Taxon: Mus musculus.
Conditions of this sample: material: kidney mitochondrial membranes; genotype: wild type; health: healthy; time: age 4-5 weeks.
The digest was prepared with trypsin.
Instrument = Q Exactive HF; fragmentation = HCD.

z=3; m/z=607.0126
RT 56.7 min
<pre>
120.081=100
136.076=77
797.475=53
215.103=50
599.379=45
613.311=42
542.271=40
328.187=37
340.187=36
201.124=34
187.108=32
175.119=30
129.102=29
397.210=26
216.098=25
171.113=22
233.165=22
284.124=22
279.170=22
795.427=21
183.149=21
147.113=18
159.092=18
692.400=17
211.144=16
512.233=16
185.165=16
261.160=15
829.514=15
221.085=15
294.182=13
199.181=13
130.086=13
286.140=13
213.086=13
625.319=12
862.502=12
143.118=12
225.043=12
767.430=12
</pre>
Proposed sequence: LPGLEDLGVQPTPLELK
Confidence: 90%
PTMs: none; Error: +1.2 ppm; Bond coverage: 6 of 16; From protein: NADH dehydrogenase [ubiquinone] 1 alpha subcomplex subunit 9, mitochondrial (Ndufa9, Q9DC69); Position in protein: 332-348; Taxon: Mus musculus; Neutral mass: 1818.016 Da; Cleavage: one end was not made by the enzyme; Residues the ladder does not order: L1-P2, G3-D6, L7-G8, V9-Q10, P11-T12, P13-L16
Peak assignments:
- y1-H2O+, 129.10
- y1-NH3+, 130.09
- y1+, 147.11
- a2+, 183.15
- b2+, 211.14
- y5+, 599.38
- b6+, 625.32
- y14-H2O++, 767.43
- b8+, 795.43
- y7+, 797.48